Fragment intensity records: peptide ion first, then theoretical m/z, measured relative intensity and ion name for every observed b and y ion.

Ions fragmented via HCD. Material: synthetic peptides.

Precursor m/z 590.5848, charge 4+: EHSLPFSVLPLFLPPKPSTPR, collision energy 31
175.119 -> 1 <y1>; 267.109 -> 4 <b2>; 279.156 -> 5 <y5^2>; 354.141 -> 3 <b3>; 391.730 -> 1 <y7^2>
399.693 -> 5 <b7^2>; 440.256 -> 45 <y8^2>; 450.603 -> 17 <y12^3>; 467.225 -> 12 <b4>; 488.298 -> 2 <y13^3>
496.798 -> 6 <y9^2>; 557.304 -> 13 <y5>; 564.278 -> 3 <b5>; 570.332 -> 11 <y10^2>; 626.874 -> 9 <y11^2>
675.401 -> 100 <y12^2>; 711.346 -> 5 <b6>; 731.943 -> 9 <y13^2>; 782.452 -> 9 <y7>; 798.378 -> 13 <b7>
824.993 -> 2 <y15^2>; 879.505 -> 62 <y8>; 897.446 -> 27 <b8>; 992.589 -> 5 <y9>; 1010.531 -> 4 <b9>
1139.657 -> 4 <y10>

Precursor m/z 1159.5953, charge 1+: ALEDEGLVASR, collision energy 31
175.119 -> 18 <y1>; 262.151 -> 4 <y2>; 314.171 -> 2 <b3>; 333.188 -> 5 <y3>; 429.198 -> 2 <b4>
432.257 -> 5 <y4>; 545.341 -> 2 <y5>; 602.362 -> 41 <y6>; 615.262 -> 13 <b6>; 728.346 -> 13 <b7>
731.405 -> 100 <y7>; 827.415 -> 6 <b8>; 846.432 -> 18 <y8>; 898.452 -> 3 <b9>; 975.474 -> 3 <y9>

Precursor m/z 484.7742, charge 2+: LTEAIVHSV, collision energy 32
118.086 -> 3 <y1>; 205.118 -> 10 <y2>; 215.139 -> 37 <b2>; 277.668 -> 4 <y5^2>; 342.177 -> 100 <y3>
344.182 -> 4 <b3>; 415.219 -> 11 <b4>; 428.232 -> 2 <y8^2>; 441.246 -> 36 <y4>; 528.303 -> 1 <b5>
554.330 -> 19 <y5>; 625.367 -> 42 <y6>; 754.409 -> 40 <y7>; 855.457 -> 29 <y8>

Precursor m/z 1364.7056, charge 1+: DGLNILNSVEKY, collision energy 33
286.140 -> 32 <b3>; 310.176 -> 24 <y2>; 400.183 -> 100 <b4>; 439.219 -> 15 <y3>; 513.267 -> 98 <b5>
538.287 -> 7 <y4>; 625.319 -> 32 <y5>; 626.351 -> 34 <b6>; 739.362 -> 45 <y6>; 740.394 -> 11 <b7>
827.426 -> 22 <b8>; 852.446 -> 35 <y7>; 926.494 -> 4 <b9>; 965.530 -> 7 <y8>; 1055.537 -> 4 <b10>
1079.573 -> 5 <y9>; 1183.632 -> 2 <b11>; 1249.679 -> 12 <y11>

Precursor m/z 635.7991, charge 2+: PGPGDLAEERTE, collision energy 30
148.060 -> 1 <y1>; 155.081 -> 17 <b2>; 249.108 -> 2 <y2>; 252.134 -> 1 <b3>; 309.156 -> 6 <b4>
405.209 -> 6 <y3>; 424.183 -> 32 <b5>; 511.749 -> 4 <b10^2>; 534.252 -> 14 <y4>; 537.267 -> 2 <b6>
558.762 -> 100 <y10^2>; 562.273 -> 3 <b11^2>; 587.273 -> 33 <y11^2>; 608.304 -> 2 <b7>; 663.294 -> 15 <y5>
734.332 -> 30 <y6>; 737.346 -> 3 <b8>; 847.416 -> 32 <y7>; 866.389 -> 1 <b9>; 962.443 -> 8 <y8>
1019.464 -> 12 <y9>; 1116.517 -> 12 <y10>; 1173.538 -> 17 <y11>

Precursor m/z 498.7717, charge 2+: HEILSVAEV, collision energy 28
118.086 -> 48 <y1>; 247.129 -> 14 <y2>; 267.109 -> 22 <b2>; 290.658 -> 2 <b5^2>; 318.166 -> 6 <y3>
340.192 -> 9 <b6^2>; 375.711 -> 8 <b7^2>; 380.193 -> 23 <b3>; 493.277 -> 31 <b4>; 580.309 -> 46 <b5>
679.377 -> 74 <b6>; 750.414 -> 100 <b7>; 879.457 -> 49 <b8>

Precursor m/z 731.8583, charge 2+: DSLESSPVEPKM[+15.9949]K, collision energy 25
147.113 -> 6 <y1>; 203.066 -> 7 <b2>; 294.148 -> 9 <y2>; 316.150 -> 18 <b3>; 422.243 -> 2 <y3>
422.733 -> 1 <y7^2>; 445.193 -> 35 <b4>; 509.766 -> 10 <y9^2>; 519.296 -> 90 <y4>; 532.225 -> 11 <b5>
574.287 -> 25 <y10^2>; 619.257 -> 16 <b6>; 630.829 -> 29 <y11^2>; 648.339 -> 21 <y5>; 674.345 -> 41 <y12^2>
747.407 -> 4 <y6>; 815.378 -> 9 <b8>; 844.460 -> 100 <y7>; 931.492 -> 36 <y8>; 944.421 -> 26 <b9>
1018.524 -> 68 <y9>; 1147.566 -> 25 <y10>; 1316.604 -> 5 <b12>

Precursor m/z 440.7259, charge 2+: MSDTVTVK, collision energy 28
147.113 -> 6 <y1>; 219.080 -> 12 <b2>; 246.181 -> 4 <y2>; 334.107 -> 2 <b3>; 347.229 -> 10 <y3>
446.297 -> 4 <y4>; 547.345 -> 13 <y5>; 662.372 -> 39 <y6>; 749.404 -> 100 <y7>